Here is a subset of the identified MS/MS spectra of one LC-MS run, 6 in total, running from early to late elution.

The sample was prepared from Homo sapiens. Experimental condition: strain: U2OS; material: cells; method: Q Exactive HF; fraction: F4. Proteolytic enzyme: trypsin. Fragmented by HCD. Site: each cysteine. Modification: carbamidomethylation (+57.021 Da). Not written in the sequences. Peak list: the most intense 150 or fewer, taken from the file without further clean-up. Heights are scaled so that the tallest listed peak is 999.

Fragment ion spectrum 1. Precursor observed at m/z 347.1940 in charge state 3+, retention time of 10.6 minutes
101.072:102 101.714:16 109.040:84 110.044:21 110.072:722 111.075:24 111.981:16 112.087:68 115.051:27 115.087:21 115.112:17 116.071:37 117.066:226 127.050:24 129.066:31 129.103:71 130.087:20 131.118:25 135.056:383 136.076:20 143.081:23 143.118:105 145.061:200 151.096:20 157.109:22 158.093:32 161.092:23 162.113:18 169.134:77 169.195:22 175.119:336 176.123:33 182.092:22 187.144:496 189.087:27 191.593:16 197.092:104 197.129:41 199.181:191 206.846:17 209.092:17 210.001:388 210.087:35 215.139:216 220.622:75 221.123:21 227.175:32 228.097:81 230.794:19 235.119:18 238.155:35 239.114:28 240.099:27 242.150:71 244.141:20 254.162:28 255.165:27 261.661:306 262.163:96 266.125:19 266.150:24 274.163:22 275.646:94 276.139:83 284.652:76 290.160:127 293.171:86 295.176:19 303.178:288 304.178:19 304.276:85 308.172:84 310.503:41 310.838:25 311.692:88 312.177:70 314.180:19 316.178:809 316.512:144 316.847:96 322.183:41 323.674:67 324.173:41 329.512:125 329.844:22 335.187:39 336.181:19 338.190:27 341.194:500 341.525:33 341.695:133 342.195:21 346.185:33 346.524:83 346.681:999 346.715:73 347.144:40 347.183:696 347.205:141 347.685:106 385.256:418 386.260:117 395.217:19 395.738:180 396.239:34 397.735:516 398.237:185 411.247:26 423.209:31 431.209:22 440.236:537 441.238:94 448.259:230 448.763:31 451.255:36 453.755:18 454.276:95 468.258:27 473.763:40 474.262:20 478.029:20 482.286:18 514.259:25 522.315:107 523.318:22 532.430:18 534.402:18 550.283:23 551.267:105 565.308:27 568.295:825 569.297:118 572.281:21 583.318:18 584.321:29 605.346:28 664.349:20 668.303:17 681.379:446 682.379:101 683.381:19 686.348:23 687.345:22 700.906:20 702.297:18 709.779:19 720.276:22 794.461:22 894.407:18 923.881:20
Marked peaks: 175.119 y(1) +R, 303.178 y(2) +Q, 440.236 y(3) +H, 220.622 y(3)^2, 568.295 y(4) +Q, 284.652 y(4)^2, 681.379 y(5) +I, 341.194 y(5)^2, 794.461 y(6) +L, 397.735 y(6)^2, 448.259 y(7)^2 +T, 145.061 b(2) +GS, 157.109 y(1)-H2O, 158.093 y(1)-NH3, 423.209 y(3)-NH3, 550.283 y(4)-H2O, 551.267 y(4)-NH3, 276.139 y(4)-NH3^2, 664.349 y(5)-NH3, 127.050 b(2)-H2O, 228.097 b(3)-H2O, 117.066 a(2), 161.092 internal ST-CO, 187.144 internal TL-CO, 189.087 internal ST, 197.129 internal TL-H2O, 199.181 internal LI-CO, 215.139 internal TL, 227.175 internal LI, 242.150 internal IQ, 266.125 internal QH, 101.072 imm Q, 110.072 imm H, 112.087 imm R-NH3, 111.075 imm H M+1, 176.123 y(1) M+1, 221.123 y(3)^2 M+1, 304.178 y(2) M+1, 341.695 y(5)^2 M+1, 342.195 y(5)^2 M+2, 398.237 y(6)^2 M+1, 441.238 y(3) M+1, 448.763 y(7)^2 M+1, 569.297 y(4) M+1, 682.379 y(5) M+1, 683.381 y(5) M+2
Ranked matches:
  GSTLIQHQR [99%]
Monoisotopic mass: 1038.5570 Da
Matched intensity: 48%
Neutral mass: 1038.560 Da

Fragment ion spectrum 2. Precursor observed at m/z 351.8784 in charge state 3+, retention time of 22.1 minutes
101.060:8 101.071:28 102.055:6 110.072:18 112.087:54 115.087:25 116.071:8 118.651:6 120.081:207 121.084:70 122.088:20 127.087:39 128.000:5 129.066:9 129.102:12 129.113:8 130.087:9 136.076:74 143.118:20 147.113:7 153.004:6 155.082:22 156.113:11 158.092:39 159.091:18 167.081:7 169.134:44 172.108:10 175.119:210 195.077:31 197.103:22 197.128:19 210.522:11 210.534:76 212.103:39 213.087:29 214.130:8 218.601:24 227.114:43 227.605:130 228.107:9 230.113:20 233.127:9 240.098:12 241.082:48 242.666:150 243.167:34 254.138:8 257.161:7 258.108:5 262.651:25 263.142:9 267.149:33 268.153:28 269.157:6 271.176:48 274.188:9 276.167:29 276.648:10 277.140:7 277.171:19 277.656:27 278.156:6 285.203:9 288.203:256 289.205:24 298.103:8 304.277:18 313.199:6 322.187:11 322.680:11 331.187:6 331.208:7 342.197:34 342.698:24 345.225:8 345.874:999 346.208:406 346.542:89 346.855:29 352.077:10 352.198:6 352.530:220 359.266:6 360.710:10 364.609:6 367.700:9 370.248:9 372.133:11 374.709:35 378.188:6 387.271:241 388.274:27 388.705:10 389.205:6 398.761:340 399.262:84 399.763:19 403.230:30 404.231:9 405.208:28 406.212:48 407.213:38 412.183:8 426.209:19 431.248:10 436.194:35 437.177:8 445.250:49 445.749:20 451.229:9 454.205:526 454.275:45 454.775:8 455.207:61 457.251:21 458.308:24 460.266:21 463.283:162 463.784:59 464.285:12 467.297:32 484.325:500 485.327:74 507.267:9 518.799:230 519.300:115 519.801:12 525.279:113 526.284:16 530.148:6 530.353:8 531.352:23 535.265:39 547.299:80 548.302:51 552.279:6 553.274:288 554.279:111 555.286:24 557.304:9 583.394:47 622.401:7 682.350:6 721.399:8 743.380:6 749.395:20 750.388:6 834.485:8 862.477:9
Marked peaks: 175.119 y(1) +R, 288.203 y(2) +L, 387.271 y(3) +V, 484.325 y(4) +P, 242.666 y(4)^2, 583.394 y(5) +V, 370.248 y(6)^2 +R, 398.761 y(7)^2 +G, 463.283 y(8)^2 +E, 258.108 b(2) +QE, 158.092 y(1)-NH3, 271.176 y(2)-NH3, 467.297 y(4)-NH3, 454.275 y(8)-H2O^2, 240.098 b(2)-H2O, 241.082 b(2)-NH3, 298.103 b(3)-NH3, 454.205 b(4)-NH3, 227.114 b(4)-H2O^2, 227.605 b(4)-NH3^2, 553.274 b(5)-NH3, 276.648 b(5)-H2O^2, 277.140 b(5)-NH3^2, 749.395 b(7)-NH3, 374.709 b(7)-H2O^2, 862.477 b(8)-NH3, 431.248 b(8)-H2O^2, 101.071 a(1), 230.113 a(2), 345.874 prec-H2O^3, 169.134 internal VP-CO, 197.128 internal VP, 214.130 internal GR, 313.199 internal GRV, 102.055 imm E, 112.087 imm R-NH3, 129.113 imm R, 228.107 b(4)-NH3^2 M+1, 243.167 y(4)^2 M+1, 289.205 y(2) M+1, 346.208 prec-H2O^3 M+1, 346.542 prec-H2O^3 M+2, 388.274 y(3) M+1, 399.262 y(7)^2 M+1, 399.763 y(7)^2 M+2, 454.775 y(8)-H2O^2 M+1, 455.207 b(4)-NH3 M+1, 463.784 y(8)^2 M+1, 464.285 y(8)^2 M+2, 485.327 y(4) M+1, 554.279 b(5)-NH3 M+1, 555.286 b(5)-NH3 M+2
Ranked matches:
  QEGRVPVLR [99%]
Monoisotopic mass: 1052.6091 Da
Matched intensity: 67%
Neutral mass: 1052.613 Da

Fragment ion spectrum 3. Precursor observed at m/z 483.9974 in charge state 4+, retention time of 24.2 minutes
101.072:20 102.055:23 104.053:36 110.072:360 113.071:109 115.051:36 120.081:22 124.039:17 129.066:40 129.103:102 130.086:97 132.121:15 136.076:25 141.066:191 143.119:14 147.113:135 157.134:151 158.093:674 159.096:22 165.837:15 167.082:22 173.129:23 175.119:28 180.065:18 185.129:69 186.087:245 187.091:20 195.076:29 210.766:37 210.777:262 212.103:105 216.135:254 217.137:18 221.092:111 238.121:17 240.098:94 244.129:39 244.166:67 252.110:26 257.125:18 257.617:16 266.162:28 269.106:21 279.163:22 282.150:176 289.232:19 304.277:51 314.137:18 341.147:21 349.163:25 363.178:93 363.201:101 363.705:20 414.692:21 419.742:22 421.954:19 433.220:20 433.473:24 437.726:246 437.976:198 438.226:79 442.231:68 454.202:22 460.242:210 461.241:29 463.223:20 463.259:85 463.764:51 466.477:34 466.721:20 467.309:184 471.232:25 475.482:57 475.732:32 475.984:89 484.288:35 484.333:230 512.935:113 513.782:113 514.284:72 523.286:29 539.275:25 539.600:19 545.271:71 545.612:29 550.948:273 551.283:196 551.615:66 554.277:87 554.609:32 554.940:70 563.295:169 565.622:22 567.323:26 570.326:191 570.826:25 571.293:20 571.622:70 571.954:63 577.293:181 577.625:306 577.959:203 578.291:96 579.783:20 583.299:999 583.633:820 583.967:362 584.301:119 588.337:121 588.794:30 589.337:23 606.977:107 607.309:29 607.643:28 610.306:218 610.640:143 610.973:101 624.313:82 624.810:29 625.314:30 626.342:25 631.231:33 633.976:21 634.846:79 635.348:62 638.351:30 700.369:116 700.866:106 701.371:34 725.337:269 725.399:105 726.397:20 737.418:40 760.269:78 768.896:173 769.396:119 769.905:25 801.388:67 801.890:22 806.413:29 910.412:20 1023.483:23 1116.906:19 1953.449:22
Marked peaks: 147.113 y(1) +K, 460.242 y(4) +PTD, 588.337 y(5) +K, 725.399 y(6) +H, 363.201 y(6)^2, 419.742 y(7)^2 +I, 463.259 y(8)^2 +S, 513.782 y(9)^2 +T, 570.326 y(10)^2 +L, 634.846 y(11)^2 +E, 700.369 y(12)^2 +M, 768.896 y(13)^2 +H, 512.935 y(13)^3, 550.948 y(14)^3 +N, 583.299 y(15)^3 +P, 437.726 y(15)^4, 606.977 y(16)^3 +A, 186.087 b(2) +NA, 129.103 y(1)-H2O, 130.086 y(1)-NH3, 244.129 y(2)-H2O, 442.231 y(4)-H2O, 626.342 y(11)-NH3^2, 158.093 a(2), 212.103 internal PN, 252.110 internal NH, 266.162 internal HK, 269.106 internal HM, 314.137 internal PTD, 349.163 internal PNH, 102.055 imm E, 104.053 imm M, 110.072 imm H, 159.096 a(2) M+1, 187.091 b(2) M+1, 363.705 y(6)^2 M+1, 437.976 y(15)^4 M+1, 438.226 y(15)^4 M+2, 461.241 y(4) M+1, 463.764 y(8)^2 M+1, 514.284 y(9)^2 M+1, 551.283 y(14)^3 M+1, 551.615 y(14)^3 M+2, 570.826 y(10)^2 M+1, 583.633 y(15)^3 M+1, 583.967 y(15)^3 M+2, 584.301 y(15)^3 M+3, 589.337 y(5) M+1, 607.309 y(16)^3 M+1, 607.643 y(16)^3 M+2, 635.348 y(11)^2 M+1, 700.866 y(12)^2 M+1, 701.371 y(12)^2 M+2, 726.397 y(6) M+1, 769.396 y(13)^2 M+1, 769.905 y(13)^2 M+2
Ranked matches:
  NAPNHMELTSIHKPTDK [99%]
Monoisotopic mass: 1931.9523 Da
Matched intensity: 57%
Neutral mass: 1931.960 Da

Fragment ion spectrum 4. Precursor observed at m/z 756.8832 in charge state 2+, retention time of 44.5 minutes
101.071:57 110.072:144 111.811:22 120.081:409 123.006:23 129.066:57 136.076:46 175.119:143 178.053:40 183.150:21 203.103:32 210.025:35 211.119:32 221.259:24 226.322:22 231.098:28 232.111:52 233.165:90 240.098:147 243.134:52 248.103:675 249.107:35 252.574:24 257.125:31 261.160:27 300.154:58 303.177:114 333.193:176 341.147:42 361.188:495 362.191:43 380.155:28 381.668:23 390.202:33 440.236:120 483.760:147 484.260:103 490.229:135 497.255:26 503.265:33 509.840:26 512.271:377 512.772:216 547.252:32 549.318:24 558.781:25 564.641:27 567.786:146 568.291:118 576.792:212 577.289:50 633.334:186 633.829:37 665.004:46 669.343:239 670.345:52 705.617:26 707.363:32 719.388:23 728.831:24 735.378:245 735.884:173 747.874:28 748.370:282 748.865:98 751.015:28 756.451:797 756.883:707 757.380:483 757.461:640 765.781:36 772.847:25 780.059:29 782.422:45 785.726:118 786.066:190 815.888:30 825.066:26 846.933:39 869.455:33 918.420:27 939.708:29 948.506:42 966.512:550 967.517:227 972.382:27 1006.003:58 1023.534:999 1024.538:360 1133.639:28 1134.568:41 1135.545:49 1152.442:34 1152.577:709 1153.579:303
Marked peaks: 175.119 y(1) +R, 303.177 y(2) +Q, 440.236 y(3) +H, 669.343 y(5) +TQ, 782.422 y(6) +L, 869.455 y(7) +S, 966.512 y(8) +P, 483.760 y(8)^2, 1023.534 y(9) +G, 512.271 y(9)^2, 1152.577 y(10) +E, 576.792 y(10)^2, 633.334 y(11)^2 +I, 248.103 b(2) +[+43.0058]-GF, 361.188 b(3) +I, 490.229 b(4) +E, 547.252 b(5) +G, 948.506 y(8)-H2O, 503.265 y(9)-H2O^2, 1134.568 y(10)-H2O, 1135.545 y(10)-NH3, 567.786 y(10)-H2O^2, 333.193 a(3), 747.874 prec-H2O^2, 748.370 prec-NH3^2, 756.883 prec^2, 233.165 internal FI-CO, 243.134 internal IE, 261.160 internal FI, 300.154 internal IEG, 390.202 internal FIE, 101.071 imm Q, 110.072 imm H, 120.081 imm F, 249.107 b(2) M+1, 362.191 b(3) M+1, 484.260 y(8)^2 M+1, 512.772 y(9)^2 M+1, 568.291 y(10)-H2O^2 M+1, 577.289 y(10)^2 M+1, 670.345 y(5) M+1, 748.865 prec-NH3^2 M+1, 757.380 prec^2 M+1, 967.517 y(8) M+1, 1024.538 y(9) M+1, 1153.579 y(10) M+1
Ranked matches:
  [+43.0058]-GFIEGPSLTQHQR [99%]
Monoisotopic mass: 1511.7481 Da
Matched intensity: 73%
Neutral mass: 1511.752 Da

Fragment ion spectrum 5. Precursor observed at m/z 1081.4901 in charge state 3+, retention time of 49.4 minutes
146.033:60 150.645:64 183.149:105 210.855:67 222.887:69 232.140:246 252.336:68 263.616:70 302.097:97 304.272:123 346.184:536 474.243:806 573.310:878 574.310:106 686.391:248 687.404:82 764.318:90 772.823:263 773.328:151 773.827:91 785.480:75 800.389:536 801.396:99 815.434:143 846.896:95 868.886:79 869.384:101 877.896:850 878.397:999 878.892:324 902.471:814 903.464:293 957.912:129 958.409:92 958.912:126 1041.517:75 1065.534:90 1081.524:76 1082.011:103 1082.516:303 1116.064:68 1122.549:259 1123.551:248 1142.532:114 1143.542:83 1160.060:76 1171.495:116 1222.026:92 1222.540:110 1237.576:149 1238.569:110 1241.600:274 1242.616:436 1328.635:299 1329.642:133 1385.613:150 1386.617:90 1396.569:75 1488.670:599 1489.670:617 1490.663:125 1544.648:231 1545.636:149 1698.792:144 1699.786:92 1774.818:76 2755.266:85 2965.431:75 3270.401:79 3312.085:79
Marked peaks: 232.140 y(2) +GR, 346.184 y(3) +N, 474.243 y(4) +Q, 573.310 y(5) +V, 686.391 y(6) +I, 815.434 y(7) +E, 902.471 y(8) +S, 1065.534 y(9) +Y, 1122.549 y(10) +G, 1237.576 y(11) +D, 1544.648 y(13) +CM[+15.9949], 772.823 y(13)^2, 877.896 y(15)^2 +PI, 957.912 y(16)^2 +C, 1222.026 y(22)^2, 302.097 b(3) +DEG, 800.389 b(8), 1142.532 b(12), 1241.600 b(13) +V, 1328.635 b(14) +S, 1488.670 b(15) +C, 1698.792 b(17) +PI, 764.318 y(13)-NH3^2, 868.886 y(15)-H2O^2, 869.384 y(15)-NH3^2, 574.310 y(5) M+1, 773.328 y(13)^2 M+1, 773.827 y(13)^2 M+2, 801.396 b(8) M+1, 878.397 y(15)^2 M+1, 878.892 y(15)^2 M+2, 958.409 y(16)^2 M+1, 958.912 y(16)^2 M+2, 1123.551 y(10) M+1, 1143.542 b(12) M+1, 1238.569 y(11) M+1, 1329.642 b(14) M+1, 1489.670 b(15) M+1, 1490.663 b(15) M+2, 1699.786 b(17) M+1
Ranked matches:
  DEGATGLRPSGTVSCPICM[+15.9949]DGYSEIVQNGR [99%]
Monoisotopic mass: 3241.4438 Da
Matched intensity: 77%
Neutral mass: 3241.448 Da

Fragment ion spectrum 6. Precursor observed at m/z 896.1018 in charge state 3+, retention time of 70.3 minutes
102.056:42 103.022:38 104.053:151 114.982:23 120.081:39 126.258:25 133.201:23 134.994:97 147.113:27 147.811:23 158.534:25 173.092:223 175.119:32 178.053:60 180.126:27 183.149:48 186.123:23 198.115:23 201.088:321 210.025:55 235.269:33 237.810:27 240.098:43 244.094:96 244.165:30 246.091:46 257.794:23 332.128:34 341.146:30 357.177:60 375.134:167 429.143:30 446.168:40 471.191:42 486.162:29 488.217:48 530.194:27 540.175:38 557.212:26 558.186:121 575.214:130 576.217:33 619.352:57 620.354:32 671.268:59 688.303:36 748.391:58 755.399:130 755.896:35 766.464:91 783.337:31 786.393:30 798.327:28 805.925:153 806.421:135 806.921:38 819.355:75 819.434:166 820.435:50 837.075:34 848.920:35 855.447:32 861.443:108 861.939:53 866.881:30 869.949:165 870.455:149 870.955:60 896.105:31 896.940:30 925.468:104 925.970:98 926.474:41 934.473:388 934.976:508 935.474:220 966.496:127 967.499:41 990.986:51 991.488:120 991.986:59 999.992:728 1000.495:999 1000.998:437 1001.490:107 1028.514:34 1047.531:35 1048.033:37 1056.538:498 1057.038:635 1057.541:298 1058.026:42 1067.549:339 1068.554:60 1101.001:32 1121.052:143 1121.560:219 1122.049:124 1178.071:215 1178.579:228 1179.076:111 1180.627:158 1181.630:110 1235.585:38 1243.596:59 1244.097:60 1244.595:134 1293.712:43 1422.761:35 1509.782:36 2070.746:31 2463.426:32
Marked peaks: 147.113 y(1) +K, 619.352 y(6), 748.391 y(7) +E, 819.434 y(8) +A, 966.496 y(9) +F, 1067.549 y(10) +T, 1180.627 y(11) +I, 1293.712 y(12) +I, 1422.761 y(13) +E, 1509.782 y(14) +S, 755.399 y(14)^2, 805.925 y(15)^2 +T, 869.949 y(16)^2 +Q, 934.473 y(17)^2 +E, 999.992 y(18)^2 +M, 1056.538 y(19)^2 +L, 1121.052 y(20)^2 +E, 1178.071 y(21)^2 +N, 1243.596 y(22)^2 +M, 201.088 b(2) +AE, 332.128 b(3) +M, 446.168 b(4) +N, 575.214 b(5) +E, 688.303 b(6) +L, 861.443 y(16)-NH3^2, 925.468 y(17)-H2O^2, 990.986 y(18)-H2O^2, 991.488 y(18)-NH3^2, 1047.531 y(19)-H2O^2, 429.143 b(4)-NH3, 557.212 b(5)-H2O, 558.186 b(5)-NH3, 671.268 b(6)-NH3, 173.092 a(2), 244.094 internal NE, 246.091 internal MN, 357.177 internal NEL, 375.134 internal EMN, 488.217 internal MNEL, 102.056 imm E, 104.053 imm M, 120.081 imm F, 576.217 b(5) M+1, 620.354 y(6) M+1, 755.896 y(14)^2 M+1, 806.421 y(15)^2 M+1, 806.921 y(15)^2 M+2, 820.435 y(8) M+1, 861.939 y(16)-NH3^2 M+1, 870.455 y(16)^2 M+1, 870.955 y(16)^2 M+2, 925.970 y(17)-H2O^2 M+1, 926.474 y(17)-H2O^2 M+2, 934.976 y(17)^2 M+1, 935.474 y(17)^2 M+2, 967.499 y(9) M+1, 991.986 y(18)-NH3^2 M+1, 1000.495 y(18)^2 M+1, 1000.998 y(18)^2 M+2, 1048.033 y(19)-H2O^2 M+1, 1057.038 y(19)^2 M+1, 1057.541 y(19)^2 M+2, 1068.554 y(10) M+1, 1121.560 y(20)^2 M+1, 1178.579 y(21)^2 M+1, 1179.076 y(21)^2 M+2, 1181.630 y(11) M+1, 1244.097 y(22)^2 M+1, 1244.595 y(22)^2 M+2
Ranked matches:
  AEMNELMEQTSEIITFAESGTARK [99%]
Monoisotopic mass: 2685.2626 Da
Matched intensity: 86%
Neutral mass: 2685.284 Da